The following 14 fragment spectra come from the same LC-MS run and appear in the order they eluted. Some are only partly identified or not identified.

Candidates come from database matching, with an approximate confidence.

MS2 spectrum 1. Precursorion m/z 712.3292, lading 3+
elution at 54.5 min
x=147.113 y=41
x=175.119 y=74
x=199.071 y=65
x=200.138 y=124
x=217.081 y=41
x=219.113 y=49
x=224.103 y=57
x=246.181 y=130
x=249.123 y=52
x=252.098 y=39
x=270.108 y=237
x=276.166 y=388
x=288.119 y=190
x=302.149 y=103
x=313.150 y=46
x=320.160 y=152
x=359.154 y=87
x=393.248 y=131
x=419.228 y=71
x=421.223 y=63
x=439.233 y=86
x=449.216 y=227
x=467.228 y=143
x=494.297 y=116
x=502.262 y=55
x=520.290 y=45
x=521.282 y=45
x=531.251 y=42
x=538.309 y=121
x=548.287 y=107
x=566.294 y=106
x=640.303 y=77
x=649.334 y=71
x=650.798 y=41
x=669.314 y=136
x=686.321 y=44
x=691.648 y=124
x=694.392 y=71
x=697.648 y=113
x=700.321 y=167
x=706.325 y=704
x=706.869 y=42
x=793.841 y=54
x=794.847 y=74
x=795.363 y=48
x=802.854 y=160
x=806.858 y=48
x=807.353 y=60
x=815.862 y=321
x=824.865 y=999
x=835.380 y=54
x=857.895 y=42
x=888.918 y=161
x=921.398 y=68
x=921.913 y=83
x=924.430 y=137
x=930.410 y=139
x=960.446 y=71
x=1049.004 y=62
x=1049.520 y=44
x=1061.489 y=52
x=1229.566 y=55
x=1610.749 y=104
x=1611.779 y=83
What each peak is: no ion series assigned
Candidates, best first: none found

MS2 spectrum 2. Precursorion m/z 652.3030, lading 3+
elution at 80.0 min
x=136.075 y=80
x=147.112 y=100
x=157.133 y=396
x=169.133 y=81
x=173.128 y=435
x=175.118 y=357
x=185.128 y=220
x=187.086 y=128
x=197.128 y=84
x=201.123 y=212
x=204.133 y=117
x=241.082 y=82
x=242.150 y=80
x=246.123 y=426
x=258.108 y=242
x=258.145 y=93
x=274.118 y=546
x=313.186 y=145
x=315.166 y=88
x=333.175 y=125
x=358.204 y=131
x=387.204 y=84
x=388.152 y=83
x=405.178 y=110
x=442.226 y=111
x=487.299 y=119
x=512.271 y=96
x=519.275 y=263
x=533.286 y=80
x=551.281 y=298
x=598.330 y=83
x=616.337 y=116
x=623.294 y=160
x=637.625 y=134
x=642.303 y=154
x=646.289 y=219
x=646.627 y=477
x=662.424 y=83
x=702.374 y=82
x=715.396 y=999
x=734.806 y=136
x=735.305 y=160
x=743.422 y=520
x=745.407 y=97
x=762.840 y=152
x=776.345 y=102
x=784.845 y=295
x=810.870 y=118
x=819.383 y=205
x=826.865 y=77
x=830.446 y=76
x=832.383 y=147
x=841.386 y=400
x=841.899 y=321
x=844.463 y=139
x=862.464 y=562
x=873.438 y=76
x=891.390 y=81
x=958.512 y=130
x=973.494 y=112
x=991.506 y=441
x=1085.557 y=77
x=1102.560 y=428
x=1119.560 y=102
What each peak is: 175.118 y1, 487.299 y4, 616.337 y5, 735.305 y12²⁺, 784.845 y13²⁺, 841.386 y14²⁺, 274.118 b2, 387.204 b3, 598.330 y5-H2O, 776.345 y13-NH3²⁺, 832.383 y14-H2O²⁺, 246.123 a2, 646.289 prec-H2O³⁺, 646.627 prec-NH3³⁺, 313.186 int(LAQ), 442.226 int(ELAQ)
Candidates, best first:
1) SWIVNQQSTQEELAQR and a calcium ion in place of two protons (+37.947 Da), position not fixed by the fragments - 0.40

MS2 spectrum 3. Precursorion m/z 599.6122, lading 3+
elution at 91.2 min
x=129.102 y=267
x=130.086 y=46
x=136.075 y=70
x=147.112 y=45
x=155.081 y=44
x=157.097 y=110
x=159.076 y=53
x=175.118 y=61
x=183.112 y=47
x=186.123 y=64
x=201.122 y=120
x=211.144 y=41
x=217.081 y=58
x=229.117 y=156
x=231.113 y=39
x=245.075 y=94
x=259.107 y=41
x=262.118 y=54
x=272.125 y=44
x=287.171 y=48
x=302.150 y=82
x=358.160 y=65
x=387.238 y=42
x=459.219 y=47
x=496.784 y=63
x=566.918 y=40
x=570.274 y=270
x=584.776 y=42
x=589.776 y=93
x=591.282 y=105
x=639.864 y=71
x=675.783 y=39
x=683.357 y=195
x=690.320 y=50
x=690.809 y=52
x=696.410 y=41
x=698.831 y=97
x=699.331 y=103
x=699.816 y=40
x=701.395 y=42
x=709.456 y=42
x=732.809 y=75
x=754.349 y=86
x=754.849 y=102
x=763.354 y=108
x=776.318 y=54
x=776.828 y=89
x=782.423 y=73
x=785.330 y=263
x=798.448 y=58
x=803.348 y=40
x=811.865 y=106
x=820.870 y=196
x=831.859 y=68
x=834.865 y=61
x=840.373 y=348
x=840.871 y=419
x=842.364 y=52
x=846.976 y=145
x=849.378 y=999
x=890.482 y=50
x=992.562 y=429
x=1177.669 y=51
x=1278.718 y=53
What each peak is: 147.112 y1, 584.776 y10²⁺, 698.831 y12²⁺, 763.354 y13²⁺, 820.870 y14²⁺, 849.378 y15²⁺, 157.097 b2, 272.125 b3, 130.086 y1-NH3, 459.219 y4-H2O, 690.320 y12-NH3²⁺, 754.349 y13-H2O²⁺, 754.849 y13-NH3²⁺, 811.865 y14-H2O²⁺, 840.373 y15-H2O²⁺, 840.871 y15-NH3²⁺, 129.102 a2, 201.122 int(EV-CO), 217.081 int(DE-CO), 229.117 int(EV), 245.075 int(DE), 358.160 int(EVE), 699.331 y12²⁺ M+1
Candidates, best first:
1) VGDEVEIIGLQEENSK with a calcium ion in place of two protons (+37.947 Da); the site is not settled - 0.35

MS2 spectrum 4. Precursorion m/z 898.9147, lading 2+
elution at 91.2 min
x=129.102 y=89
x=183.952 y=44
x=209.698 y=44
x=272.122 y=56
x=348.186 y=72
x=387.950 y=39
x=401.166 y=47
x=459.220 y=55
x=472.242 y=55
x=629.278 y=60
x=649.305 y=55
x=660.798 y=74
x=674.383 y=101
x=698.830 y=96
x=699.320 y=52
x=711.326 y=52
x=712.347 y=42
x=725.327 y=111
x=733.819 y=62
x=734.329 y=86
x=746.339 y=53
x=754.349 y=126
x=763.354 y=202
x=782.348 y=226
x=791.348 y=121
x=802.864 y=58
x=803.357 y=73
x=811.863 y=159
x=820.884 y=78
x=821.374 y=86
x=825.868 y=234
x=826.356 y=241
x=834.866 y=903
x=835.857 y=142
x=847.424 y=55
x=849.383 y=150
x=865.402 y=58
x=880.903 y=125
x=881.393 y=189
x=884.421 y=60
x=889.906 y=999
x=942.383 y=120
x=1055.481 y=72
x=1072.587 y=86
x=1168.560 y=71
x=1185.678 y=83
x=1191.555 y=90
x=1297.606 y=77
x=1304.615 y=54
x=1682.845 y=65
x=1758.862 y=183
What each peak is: no ion series assigned
Candidates, best first: unidentified

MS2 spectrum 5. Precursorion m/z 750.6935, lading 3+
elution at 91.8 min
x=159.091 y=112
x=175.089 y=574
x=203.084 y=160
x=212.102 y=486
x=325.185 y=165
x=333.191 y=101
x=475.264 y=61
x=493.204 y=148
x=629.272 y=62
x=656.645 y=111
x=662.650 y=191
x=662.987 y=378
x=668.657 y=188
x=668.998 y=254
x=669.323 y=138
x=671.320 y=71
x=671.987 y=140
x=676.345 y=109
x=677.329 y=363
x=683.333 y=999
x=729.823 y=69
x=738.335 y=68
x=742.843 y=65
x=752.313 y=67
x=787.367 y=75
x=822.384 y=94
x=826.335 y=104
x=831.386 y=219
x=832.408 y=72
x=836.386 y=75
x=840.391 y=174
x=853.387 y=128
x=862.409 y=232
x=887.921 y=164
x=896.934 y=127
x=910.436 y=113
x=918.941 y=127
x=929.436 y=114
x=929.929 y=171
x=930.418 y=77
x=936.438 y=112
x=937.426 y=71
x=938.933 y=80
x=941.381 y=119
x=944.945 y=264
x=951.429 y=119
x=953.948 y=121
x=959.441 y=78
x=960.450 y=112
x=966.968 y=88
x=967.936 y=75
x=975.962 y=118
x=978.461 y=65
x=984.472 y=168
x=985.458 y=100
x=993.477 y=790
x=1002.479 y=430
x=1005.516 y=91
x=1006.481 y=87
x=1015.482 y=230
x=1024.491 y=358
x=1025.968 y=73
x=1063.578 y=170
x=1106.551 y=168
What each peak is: 333.191 y2, 475.264 y4, 493.204 y9²⁺, 862.409 y16²⁺, 918.941 y17²⁺, 975.962 y18²⁺, 1024.491 y19²⁺, 683.333 y19³⁺, 203.084 b2, 959.441 b19²⁺, 853.387 y16-H2O²⁺, 910.436 y17-NH3²⁺, 966.968 y18-H2O²⁺, 1015.482 y19-H2O²⁺, 175.089 a2, 325.185 int(PNL), 159.091 imm. W
Candidates, best first:
1) AMPNLSVIRPADGNETAAAWK + a calcium ion in place of two protons (+37.947 Da) (site open) - 0.40

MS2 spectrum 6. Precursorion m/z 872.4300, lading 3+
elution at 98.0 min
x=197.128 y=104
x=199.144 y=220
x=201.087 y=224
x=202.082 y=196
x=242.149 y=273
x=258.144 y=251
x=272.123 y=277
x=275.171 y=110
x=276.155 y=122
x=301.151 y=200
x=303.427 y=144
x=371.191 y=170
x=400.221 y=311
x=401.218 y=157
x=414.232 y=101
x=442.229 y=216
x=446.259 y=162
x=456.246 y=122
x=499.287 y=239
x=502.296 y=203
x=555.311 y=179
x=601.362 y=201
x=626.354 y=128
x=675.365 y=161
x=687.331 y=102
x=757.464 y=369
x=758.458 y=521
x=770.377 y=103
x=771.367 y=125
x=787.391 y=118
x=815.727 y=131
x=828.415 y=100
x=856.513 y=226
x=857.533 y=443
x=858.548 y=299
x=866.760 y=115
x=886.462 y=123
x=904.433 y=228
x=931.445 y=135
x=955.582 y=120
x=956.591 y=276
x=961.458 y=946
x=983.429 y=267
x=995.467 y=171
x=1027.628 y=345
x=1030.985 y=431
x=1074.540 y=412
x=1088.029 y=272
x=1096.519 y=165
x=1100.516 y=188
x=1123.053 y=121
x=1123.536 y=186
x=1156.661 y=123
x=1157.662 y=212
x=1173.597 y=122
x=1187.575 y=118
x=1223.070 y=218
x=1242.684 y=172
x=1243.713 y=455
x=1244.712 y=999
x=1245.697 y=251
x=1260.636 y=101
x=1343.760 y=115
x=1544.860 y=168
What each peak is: 276.155 y2, 446.259 y4, 675.365 y7, 904.433 y10, 961.458 y11, 1074.540 y12, 1173.597 y13, 1260.636 y14, 995.467 y20²⁺, 1030.985 y21²⁺, 1123.053 y23²⁺, 1187.575 y24²⁺, 1223.070 y25²⁺, 815.727 y25³⁺, 242.149 b3, 371.191 b4, 442.229 b5, 555.311 b6, 626.354 b7, 771.367 b15²⁺, 258.144 y2-H2O, 499.287 y5-H2O, 414.232 a5, 866.760 prec-NH3³⁺, 272.123 int(AEA), 301.151 int(SAAA), 400.221 int(AEAK)
Candidates, best first:
1) AVAEALAEAKDTYSVIGGGDSAAAVEK with a sodium ion in place of a proton (+21.982 Da); the site is not settled - 0.90
Source protein: Phosphoglycerate kinase (pgk, A0ABM5M189)

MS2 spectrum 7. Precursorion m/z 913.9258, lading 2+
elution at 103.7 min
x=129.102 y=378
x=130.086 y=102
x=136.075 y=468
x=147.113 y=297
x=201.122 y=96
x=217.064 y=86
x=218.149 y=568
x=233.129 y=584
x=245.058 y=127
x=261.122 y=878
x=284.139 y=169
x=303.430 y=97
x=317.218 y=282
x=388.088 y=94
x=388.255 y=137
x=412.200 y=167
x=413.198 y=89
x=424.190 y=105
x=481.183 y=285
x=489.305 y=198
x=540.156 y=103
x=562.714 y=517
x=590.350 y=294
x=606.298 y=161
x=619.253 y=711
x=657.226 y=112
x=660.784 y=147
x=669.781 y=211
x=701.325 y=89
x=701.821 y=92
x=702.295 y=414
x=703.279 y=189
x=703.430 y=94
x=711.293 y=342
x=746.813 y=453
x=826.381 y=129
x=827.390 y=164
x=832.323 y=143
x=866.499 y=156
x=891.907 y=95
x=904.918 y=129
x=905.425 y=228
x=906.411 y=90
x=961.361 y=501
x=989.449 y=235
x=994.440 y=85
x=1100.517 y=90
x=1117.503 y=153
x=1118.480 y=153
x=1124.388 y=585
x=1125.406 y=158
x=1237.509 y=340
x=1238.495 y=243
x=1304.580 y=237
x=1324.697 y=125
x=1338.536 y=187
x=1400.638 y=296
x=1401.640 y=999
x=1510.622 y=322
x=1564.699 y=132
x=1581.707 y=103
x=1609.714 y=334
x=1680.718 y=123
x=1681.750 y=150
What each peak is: 147.113 y1, 218.149 y2, 317.218 y3, 388.255 y4, 489.305 y5, 590.350 y6, 703.430 y7, 866.499 y8, 1324.697 y12, 245.058 b2, 703.279 b7, 832.323 b8, 961.361 b9, 1237.509 b11, 1338.536 b12, 1510.622 b14, 1609.714 b15, 1680.718 b16, 129.102 y1-H2O, 130.086 y1-NH3, 201.122 y2-NH3, 217.064 a2, 1581.707 a15, 904.918 prec-H2O²⁺, 905.425 prec-NH3²⁺, 136.075 imm. Y
Candidates, best first:
1) M[Oxidation]D[Dehydrated]NGSTVEEYITTAVAK - 0.80
2) M[Oxidation]DNGS[Dehydrated]TVEEYITTAVAK - 0.05
The fragments leave the site open.
Source protein: Elongation factor Ts (tsf, A0ABM5LWE4)

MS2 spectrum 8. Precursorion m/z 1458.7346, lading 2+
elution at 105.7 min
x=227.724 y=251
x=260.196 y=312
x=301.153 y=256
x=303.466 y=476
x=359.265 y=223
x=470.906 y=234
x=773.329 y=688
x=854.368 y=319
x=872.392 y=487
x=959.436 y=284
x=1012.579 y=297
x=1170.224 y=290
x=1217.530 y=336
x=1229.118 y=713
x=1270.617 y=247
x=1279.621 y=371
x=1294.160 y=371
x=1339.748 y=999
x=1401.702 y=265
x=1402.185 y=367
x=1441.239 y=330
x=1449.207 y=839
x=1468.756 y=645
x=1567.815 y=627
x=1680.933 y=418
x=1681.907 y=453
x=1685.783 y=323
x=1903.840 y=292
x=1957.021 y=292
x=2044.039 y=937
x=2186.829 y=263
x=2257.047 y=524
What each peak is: 260.196 y2, 359.265 y3, 1012.579 y10, 1339.748 y13, 1680.933 y16, 1957.021 y18, 1229.118 y23²⁺, 773.329 b7, 872.392 b8, 959.436 b9, 2257.047 b21, 1217.530 b11-H2O, 1270.617 b24-NH3²⁺, 1449.207 prec-H2O²⁺
Candidates, best first:
1) SLEEGQEVSFEIVEGNRGPQASNVVKL selected as M+1 - 0.65

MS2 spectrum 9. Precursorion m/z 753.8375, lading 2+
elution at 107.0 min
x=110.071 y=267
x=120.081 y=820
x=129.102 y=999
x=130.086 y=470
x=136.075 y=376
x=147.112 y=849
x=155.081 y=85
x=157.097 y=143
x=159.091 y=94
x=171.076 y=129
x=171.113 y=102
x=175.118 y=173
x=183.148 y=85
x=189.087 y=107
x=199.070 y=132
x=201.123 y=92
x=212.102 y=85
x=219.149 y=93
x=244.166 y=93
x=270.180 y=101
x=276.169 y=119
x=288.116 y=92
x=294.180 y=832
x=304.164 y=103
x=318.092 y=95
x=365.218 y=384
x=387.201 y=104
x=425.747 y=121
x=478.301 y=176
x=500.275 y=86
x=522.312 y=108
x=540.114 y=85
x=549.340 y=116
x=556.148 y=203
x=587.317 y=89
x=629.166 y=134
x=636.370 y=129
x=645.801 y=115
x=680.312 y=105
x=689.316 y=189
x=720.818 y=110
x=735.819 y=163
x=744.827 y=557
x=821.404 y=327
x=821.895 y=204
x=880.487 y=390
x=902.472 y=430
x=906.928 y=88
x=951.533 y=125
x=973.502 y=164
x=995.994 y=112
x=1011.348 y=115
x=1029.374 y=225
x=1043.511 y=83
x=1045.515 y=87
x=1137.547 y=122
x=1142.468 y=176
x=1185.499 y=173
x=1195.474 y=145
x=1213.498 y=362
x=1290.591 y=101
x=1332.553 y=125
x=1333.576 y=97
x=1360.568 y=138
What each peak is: 147.112 y1, 294.180 y2, 365.218 y3, 478.301 y4, 549.340 y5, 636.370 y6, 880.487 y8, 951.533 y9, 1290.591 y12, 645.801 y12²⁺, 689.316 y13²⁺, 556.148 b5, 1029.374 b10, 1142.468 b11, 1213.498 b12, 1360.568 b13, 129.102 y1-H2O, 130.086 y1-NH3, 276.169 y2-H2O, 680.312 y13-H2O²⁺, 199.070 b2-H2O, 1195.474 b12-H2O, 189.087 a2, 1185.499 a12, 744.827 prec-H2O²⁺, 587.317 int(PFSALA), 120.081 imm. F
Candidates, best first:
1) ESSDDAPFSALAFK plus a sodium ion in place of a proton (+21.982 Da), site not determined - 0.90
Source protein: Elongation factor G (fusA, A0ABN3ZF15)

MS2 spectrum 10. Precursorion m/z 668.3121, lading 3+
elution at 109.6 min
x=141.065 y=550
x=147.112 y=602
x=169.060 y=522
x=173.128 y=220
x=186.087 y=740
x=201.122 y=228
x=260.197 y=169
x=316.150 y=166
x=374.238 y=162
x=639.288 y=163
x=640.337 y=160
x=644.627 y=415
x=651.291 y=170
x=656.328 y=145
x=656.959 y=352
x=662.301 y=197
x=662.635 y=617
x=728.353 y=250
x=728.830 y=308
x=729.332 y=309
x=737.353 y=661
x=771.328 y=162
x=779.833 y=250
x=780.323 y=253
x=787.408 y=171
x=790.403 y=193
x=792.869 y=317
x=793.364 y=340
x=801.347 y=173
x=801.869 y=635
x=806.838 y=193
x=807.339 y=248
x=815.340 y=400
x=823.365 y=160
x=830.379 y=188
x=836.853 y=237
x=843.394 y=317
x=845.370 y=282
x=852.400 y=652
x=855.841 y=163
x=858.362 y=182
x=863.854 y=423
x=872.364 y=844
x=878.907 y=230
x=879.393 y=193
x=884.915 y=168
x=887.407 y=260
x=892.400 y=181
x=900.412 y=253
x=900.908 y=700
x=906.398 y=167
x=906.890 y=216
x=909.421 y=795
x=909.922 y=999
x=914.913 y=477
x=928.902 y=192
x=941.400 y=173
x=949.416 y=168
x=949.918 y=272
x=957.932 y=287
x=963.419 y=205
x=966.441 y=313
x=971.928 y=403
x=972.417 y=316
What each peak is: 147.112 y1, 260.197 y2, 374.238 y3, 790.403 y6, 801.869 y14²⁺, 852.400 y15²⁺, 909.421 y16²⁺, 966.441 y17²⁺, 644.627 y17³⁺, 186.087 b2, 792.869 y14-H2O²⁺, 793.364 y14-NH3²⁺, 843.394 y15-H2O²⁺, 900.412 y16-H2O²⁺, 900.908 y16-NH3²⁺, 957.932 y17-NH3²⁺, 169.060 b2-NH3, 662.301 prec-H2O³⁺, 662.635 prec-NH3³⁺, 909.922 y16²⁺ M+1
Candidates, best first:
1) ANNTEYGLAAGLWTENLK + a calcium ion in place of two protons (+37.947 Da) (site open) - 0.40

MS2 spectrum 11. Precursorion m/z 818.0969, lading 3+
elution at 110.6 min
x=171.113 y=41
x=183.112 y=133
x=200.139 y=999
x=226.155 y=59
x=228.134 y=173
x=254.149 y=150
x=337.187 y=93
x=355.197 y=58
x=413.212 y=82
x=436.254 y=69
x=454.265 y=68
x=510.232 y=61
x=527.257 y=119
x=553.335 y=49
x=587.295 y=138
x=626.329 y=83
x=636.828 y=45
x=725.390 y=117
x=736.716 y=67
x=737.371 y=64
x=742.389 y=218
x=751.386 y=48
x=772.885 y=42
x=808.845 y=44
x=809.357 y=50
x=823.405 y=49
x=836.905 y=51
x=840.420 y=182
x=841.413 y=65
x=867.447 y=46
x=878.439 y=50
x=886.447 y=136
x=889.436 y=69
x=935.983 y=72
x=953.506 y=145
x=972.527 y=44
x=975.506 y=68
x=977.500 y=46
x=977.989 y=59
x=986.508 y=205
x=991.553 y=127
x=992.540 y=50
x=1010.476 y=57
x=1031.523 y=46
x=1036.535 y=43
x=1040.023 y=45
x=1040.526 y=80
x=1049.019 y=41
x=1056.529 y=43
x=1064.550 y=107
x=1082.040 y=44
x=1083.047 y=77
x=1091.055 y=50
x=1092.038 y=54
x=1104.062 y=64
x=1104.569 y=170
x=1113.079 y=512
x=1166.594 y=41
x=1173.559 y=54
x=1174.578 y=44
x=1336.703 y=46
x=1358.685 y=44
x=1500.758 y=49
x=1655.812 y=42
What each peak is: 413.212 y3, 527.257 y4, 626.329 y5, 725.390 y6, 840.420 y7, 953.506 y8, 1336.703 y12, 737.371 y13²⁺, 772.885 y14²⁺, 836.905 y15²⁺, 886.447 y16²⁺, 935.983 y17²⁺, 986.508 y18²⁺, 1064.550 y20²⁺, 1113.079 y21²⁺, 742.389 y21³⁺, 228.134 b2, 510.232 y4-NH3, 1655.812 y15-NH3, 977.500 y18-H2O²⁺, 977.989 y18-NH3²⁺, 1104.062 y21-H2O²⁺, 1104.569 y21-NH3²⁺, 200.139 a2, 171.113 int(GI), 254.149 int(PGV), 355.197 int(PGVT), 454.265 int(PGVTV), 553.335 int(PGVTVV)
Candidates, best first:
1) NIPGVTVVQADGINVLDVVNHEK + a sodium ion in place of a proton (+21.982 Da) (site open) - 0.90
Source protein: Large ribosomal subunit protein uL4 (rplD, A0ABM5M3N9)

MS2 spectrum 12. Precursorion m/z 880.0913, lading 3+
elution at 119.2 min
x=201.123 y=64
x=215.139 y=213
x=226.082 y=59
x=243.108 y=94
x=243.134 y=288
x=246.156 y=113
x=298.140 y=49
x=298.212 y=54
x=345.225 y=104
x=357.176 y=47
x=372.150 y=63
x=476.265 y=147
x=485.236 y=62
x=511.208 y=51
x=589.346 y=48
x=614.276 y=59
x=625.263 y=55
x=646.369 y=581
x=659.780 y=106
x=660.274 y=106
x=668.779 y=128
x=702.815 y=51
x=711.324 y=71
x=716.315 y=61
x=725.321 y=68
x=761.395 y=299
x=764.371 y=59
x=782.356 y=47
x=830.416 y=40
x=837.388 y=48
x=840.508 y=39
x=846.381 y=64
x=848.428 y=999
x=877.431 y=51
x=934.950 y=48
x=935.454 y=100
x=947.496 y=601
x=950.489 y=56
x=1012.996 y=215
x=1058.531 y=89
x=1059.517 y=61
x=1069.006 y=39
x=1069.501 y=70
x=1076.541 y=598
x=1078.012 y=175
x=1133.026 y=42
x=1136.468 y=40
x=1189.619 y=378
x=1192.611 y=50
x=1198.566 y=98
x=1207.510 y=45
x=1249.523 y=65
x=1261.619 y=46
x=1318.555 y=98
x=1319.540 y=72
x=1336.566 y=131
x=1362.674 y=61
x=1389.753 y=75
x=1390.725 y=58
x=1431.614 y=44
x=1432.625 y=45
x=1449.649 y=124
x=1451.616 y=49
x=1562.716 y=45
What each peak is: 246.156 y2, 345.225 y3, 476.265 y4, 589.346 y5, 646.369 y6, 761.395 y7, 848.428 y8, 947.496 y9, 1076.541 y10, 1189.619 y11, 1389.753 y13, 934.950 y17²⁺, 1012.996 y19²⁺, 1198.566 y22²⁺, 243.134 b2, 357.176 b3, 485.236 b4, 614.276 b5, 1249.523 b11, 1336.566 b12, 1449.649 b13, 1562.716 b14, 830.416 y8-H2O, 1058.531 y10-H2O, 1059.517 y10-NH3, 1069.006 y20-NH3²⁺, 1133.026 y21-NH3²⁺, 1318.555 b12-H2O, 1319.540 b12-NH3, 1431.614 b13-H2O, 1432.625 b13-NH3, 215.139 a2, 201.123 int(SI), 243.108 int(NQ), 372.150 int(ENQ), 935.454 y17²⁺ M+1, 1069.501 y20-NH3²⁺ M+1
Candidates, best first:
1) IENQEGVDNIDSILEVSDGLMVAR, carrying a sodium ion in place of a proton (+21.982 Da) at an undetermined site - 0.90
Source protein: Pyruvate kinase (BATR1942_12375, A0ABM5M011)

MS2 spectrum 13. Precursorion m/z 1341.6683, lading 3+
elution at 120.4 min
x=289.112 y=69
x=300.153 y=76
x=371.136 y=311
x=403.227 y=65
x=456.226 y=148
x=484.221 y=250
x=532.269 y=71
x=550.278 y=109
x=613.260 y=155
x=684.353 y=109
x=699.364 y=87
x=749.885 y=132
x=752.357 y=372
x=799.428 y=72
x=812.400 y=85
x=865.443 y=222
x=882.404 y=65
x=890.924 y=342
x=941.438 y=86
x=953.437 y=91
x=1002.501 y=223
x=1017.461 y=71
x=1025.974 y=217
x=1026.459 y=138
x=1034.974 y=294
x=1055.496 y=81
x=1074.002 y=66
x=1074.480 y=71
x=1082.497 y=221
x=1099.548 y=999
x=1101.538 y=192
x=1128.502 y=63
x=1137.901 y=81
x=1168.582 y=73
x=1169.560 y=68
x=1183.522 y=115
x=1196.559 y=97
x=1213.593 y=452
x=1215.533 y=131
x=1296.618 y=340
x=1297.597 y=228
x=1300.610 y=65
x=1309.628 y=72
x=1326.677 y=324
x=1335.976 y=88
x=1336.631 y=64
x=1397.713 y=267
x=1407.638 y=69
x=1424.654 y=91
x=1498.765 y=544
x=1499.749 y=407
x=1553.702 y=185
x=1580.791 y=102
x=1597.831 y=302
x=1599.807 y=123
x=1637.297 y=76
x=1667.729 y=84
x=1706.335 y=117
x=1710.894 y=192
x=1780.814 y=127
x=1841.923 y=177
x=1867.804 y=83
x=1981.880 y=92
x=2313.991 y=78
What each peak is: 403.227 y4, 532.269 y5, 752.357 y7, 865.443 y8, 1002.501 y9, 1099.548 y10, 550.278 y10²⁺, 1213.593 y11, 1326.677 y12, 1397.713 y13, 699.364 y13²⁺, 1498.765 y14, 749.885 y14²⁺, 1597.831 y15, 799.428 y15²⁺, 1710.894 y16, 1841.923 y17, 1599.807 y29²⁺, 371.136 b4, 484.221 b5, 613.260 b6, 953.437 b9, 1082.497 b10, 1183.522 b11, 1296.618 b12, 1424.654 b13, 1553.702 b14, 1667.729 b15, 1780.814 b16, 890.924 b16²⁺, 1981.880 b18, 1034.974 b19²⁺, 1196.559 y11-NH3, 1309.628 y12-NH3, 1580.791 y15-NH3, 1407.638 b13-NH3, 882.404 b16-NH3²⁺, 1025.974 b19-H2O²⁺, 1026.459 b19-NH3²⁺, 456.226 a5, 1335.976 prec-NH3³⁺, 289.112 int(SNS), 300.153 int(GIE), 684.353 int(PDKETI)
Candidates, best first:
1) C[Pyro-carbamidomethyl]AVGIEPDKETIQENLSNSLMLVTALNPHIGYENAAK - 0.70

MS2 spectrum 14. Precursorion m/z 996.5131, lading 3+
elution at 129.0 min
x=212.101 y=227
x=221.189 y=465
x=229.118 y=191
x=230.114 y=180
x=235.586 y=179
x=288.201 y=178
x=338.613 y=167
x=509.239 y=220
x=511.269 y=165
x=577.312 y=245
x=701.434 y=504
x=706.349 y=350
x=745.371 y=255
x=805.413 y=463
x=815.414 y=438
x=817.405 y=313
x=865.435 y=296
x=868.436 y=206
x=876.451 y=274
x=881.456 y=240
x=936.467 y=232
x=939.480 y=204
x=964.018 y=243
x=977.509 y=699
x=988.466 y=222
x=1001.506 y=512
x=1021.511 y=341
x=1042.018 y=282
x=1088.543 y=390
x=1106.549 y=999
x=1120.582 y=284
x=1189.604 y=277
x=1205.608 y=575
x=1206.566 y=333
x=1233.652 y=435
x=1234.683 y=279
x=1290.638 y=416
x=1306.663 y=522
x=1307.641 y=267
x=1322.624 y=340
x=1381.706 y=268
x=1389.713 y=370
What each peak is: 577.312 y5, 706.349 y6, 805.413 y7, 876.451 y8, 977.509 y9, 1106.549 y10, 1205.608 y11, 1306.663 y12, 1021.511 b9, 511.269 b9²⁺, 1120.582 b10, 1233.652 b11, 1088.543 y10-H2O, 868.436 y16-NH3²⁺, 212.101 int(QT-H2O), 229.118 int(VE), 230.114 int(QT)
Candidates, best first:
1) MPITEALHQVLFNGQTVETAVESLMAR selected as M+2 - 0.85
Molecular formula: C130H213N35O41S2
Source protein: Glycerol-3-phosphate dehydrogenase [NAD(P)+] (gpsA, A0ABM5LY45)

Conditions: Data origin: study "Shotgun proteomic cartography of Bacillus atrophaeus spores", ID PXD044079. The sample material stems from Bacillus atrophaeus ATCC 9372. Sample details: strain: ATCC 9372; material: spores; extract: SDS-PAGE single band, trypsin digest. enzyme=trypsin. Source instrument: Q Exactive HF.